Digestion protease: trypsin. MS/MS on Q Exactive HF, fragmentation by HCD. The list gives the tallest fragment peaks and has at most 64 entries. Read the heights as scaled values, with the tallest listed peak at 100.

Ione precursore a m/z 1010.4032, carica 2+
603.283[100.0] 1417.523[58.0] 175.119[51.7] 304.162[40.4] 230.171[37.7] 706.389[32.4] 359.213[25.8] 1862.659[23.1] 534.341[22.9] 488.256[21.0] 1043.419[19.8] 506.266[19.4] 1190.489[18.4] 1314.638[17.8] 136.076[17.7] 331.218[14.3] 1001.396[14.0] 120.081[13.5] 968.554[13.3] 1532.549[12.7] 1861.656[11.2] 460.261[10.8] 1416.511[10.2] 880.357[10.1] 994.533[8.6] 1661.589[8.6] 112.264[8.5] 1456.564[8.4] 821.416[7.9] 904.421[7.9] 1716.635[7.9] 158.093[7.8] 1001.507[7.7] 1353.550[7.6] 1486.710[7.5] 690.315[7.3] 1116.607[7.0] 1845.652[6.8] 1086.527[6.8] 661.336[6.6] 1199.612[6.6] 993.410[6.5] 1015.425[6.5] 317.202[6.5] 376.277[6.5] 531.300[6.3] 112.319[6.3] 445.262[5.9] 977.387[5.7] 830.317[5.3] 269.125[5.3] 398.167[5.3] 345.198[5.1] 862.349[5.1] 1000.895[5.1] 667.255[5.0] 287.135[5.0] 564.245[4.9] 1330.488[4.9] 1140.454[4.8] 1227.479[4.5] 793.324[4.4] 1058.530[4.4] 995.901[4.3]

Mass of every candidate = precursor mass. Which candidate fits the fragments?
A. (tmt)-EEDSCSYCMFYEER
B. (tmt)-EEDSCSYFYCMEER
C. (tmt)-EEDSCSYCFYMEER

Answer: B
Matched b and y ions by option: 18 for A, 23 for B and 20 for C.

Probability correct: 0.99
Fragment assignments: 120.081 imm(F); 136.076 imm(Y); 158.093 y1-NH3; 175.119 y1; 230.171 intact tag; 287.135 y2-NH3; 304.162 y2; 331.218 a1; 359.213 b1; 460.261 a2; 488.256 b2; 564.245 y4; 603.283 b3; 667.255 y5; 690.315 b4; 793.324 b5; 830.317 y6; 862.349 b6-H2O; 880.357 b6; 977.387 y7; 1001.396 prec-H2O++; 1015.425 a7; 1043.419 b7; 1140.454 y8; 1190.489 b8; 1227.479 y9; 1330.488 y10; 1353.550 b9; 1417.523 y11; 1456.564 b10; 1532.549 y12; 1661.589 y13; 1716.635 b12